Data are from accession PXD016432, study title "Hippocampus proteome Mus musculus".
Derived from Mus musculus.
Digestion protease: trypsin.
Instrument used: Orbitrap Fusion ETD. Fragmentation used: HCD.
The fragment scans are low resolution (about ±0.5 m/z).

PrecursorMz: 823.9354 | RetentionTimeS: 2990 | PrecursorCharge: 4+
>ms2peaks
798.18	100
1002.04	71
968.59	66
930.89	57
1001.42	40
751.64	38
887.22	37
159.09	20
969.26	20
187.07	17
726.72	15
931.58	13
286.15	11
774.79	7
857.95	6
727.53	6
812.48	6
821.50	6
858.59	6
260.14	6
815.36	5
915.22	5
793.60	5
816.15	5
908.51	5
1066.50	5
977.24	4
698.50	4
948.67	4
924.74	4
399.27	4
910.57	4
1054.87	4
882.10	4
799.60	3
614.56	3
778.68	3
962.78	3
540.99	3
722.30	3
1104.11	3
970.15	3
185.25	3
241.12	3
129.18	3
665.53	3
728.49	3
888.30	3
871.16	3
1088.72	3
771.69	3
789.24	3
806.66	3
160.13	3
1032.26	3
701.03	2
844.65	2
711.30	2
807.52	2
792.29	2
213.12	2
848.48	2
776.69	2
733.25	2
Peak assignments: nothing assigned
Proposed peptides: not identified
Neutral mass: 3291.712 Da